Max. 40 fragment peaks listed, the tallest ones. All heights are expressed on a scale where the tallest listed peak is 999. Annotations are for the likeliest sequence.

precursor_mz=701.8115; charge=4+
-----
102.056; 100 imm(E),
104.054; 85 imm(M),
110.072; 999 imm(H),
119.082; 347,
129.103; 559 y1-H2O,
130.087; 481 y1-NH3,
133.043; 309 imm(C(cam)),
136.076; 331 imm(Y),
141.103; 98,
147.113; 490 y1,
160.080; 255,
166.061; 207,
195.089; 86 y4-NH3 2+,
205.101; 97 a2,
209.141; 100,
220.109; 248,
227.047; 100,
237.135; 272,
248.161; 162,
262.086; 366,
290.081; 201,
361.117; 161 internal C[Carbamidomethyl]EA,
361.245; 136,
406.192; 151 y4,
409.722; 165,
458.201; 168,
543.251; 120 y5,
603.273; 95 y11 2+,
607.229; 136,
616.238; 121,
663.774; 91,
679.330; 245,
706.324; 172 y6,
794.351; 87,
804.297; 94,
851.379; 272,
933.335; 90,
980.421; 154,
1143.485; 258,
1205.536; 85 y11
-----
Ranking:
1. MTC[Carbamidomethyl]EAPPSVEHGTTTPSSEVYHSGDK (low, 60%)
2. anything else (low, 40%)
Neutral mass: 2803.217 Da

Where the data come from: Enzyme used for proteolysis: trypsin. The instrument in this experiment was Q Exactive; ions were fragmented by HCD.